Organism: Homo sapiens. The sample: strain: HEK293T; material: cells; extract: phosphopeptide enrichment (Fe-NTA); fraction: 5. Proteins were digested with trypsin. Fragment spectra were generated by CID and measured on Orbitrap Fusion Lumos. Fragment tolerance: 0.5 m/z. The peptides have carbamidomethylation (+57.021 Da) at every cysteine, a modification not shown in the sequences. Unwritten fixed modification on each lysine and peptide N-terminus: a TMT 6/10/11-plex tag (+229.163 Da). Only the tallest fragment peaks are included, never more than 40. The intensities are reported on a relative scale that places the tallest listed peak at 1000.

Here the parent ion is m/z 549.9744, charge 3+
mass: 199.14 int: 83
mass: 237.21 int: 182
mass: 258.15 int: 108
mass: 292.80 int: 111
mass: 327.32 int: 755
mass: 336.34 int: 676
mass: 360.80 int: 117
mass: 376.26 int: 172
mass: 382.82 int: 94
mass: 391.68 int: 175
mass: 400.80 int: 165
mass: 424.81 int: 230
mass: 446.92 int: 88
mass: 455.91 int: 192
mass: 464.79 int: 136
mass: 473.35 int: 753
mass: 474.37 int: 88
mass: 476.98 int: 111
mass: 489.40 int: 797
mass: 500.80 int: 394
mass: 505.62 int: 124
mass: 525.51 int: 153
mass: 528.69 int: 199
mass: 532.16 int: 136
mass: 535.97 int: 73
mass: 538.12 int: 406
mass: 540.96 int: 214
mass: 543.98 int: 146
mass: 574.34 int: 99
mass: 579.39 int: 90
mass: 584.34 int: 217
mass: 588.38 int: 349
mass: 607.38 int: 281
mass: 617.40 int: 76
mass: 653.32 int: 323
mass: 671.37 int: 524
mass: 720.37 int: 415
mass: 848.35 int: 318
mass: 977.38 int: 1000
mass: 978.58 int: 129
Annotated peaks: [(376.26, "y1 +K"), (473.35, "y2 +P"), (237.21, "y2++"), (574.34, "y3 +T"), (671.37, "y4 +P"), (336.34, "y4++"), (400.80, "y5++ +E"), (464.79, "y6++ +Q"), (607.38, "b3 +S[Phospho]PL"), (720.37, "b4 +L"), (360.80, "b4++"), (848.35, "b5 +Q"), (424.81, "b5++"), (977.38, "b6 +E"), (489.40, "b6++"), (538.12, "b7++ +P"), (588.38, "b8++ +T"), (391.68, "y5-H2O++"), (455.91, "y6-H2O++"), (617.40, "y9-H2O++"), (579.39, "b8-H2O++ or a3"), (543.98, "precursor-H2O+++"), (474.37, "y2 isotope")]
Shortlist:
- S[Phospho]PLLQEPTPK | 0.99
Elemental formula: C66[13C]8H125N14[15N]2O23P
Calculated mass: 1646.9050 Da
Bond coverage: 7 of 9
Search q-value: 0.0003
Organism: Homo sapiens
Neutral mass: 1646.901 Da